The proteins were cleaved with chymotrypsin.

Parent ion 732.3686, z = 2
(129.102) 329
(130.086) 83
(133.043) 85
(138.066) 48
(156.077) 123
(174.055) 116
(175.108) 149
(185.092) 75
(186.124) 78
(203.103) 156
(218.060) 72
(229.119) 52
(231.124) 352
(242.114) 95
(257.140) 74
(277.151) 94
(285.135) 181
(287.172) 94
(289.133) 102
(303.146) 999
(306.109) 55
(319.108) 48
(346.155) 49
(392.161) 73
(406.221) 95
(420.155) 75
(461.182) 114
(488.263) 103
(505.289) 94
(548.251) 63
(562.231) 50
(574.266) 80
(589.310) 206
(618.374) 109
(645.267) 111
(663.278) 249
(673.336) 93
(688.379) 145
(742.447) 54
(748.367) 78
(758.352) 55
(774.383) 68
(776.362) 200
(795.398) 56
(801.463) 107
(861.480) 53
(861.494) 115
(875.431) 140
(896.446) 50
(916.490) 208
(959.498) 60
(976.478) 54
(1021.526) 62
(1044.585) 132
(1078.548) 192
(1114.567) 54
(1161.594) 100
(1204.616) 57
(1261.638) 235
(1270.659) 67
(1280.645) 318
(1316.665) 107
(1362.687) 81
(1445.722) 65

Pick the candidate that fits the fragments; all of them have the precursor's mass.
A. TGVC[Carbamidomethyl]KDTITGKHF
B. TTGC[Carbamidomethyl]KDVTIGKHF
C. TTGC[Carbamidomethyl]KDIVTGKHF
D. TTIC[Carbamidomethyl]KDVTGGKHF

Final answer: C, TTGC[Carbamidomethyl]KDIVTGKHF. Count of matched b and y ions: 7 for A, 14 for B, 18 for C and 7 for D.

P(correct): 99%
Fragment annotation: imm C(cam) at 133.043; a2 at 175.108; b2-H2O at 185.092; int. GK at 186.124; b2 at 203.103; int. GC[Carbamidomethyl] at 218.060; int. DI at 229.119; b3-H2O at 242.114; y2-H2O at 285.135; int. TGK at 287.172; int. C[Carbamidomethyl]K at 289.133; y2 at 303.146; int. TGC[Carbamidomethyl] at 319.108; int. GC[Carbamidomethyl]K at 346.155; a4 at 392.161; b4 at 420.155; int. GC[Carbamidomethyl]KD at 461.182; y4 at 488.263; b5 at 548.251; y5 at 589.310; b6-H2O at 645.267; b6 at 663.278; y12-NH3(2+) at 673.336; y6 at 688.379; a7 at 748.367; b7-H2O at 758.352; b7 at 776.362; y7 at 801.463; b8 at 875.431; y8 at 916.490; b9 at 976.478; y9 at 1044.585; b11 at 1161.594; y10 at 1204.616; y11 at 1261.638; b12-H2O at 1280.645; y12 at 1362.687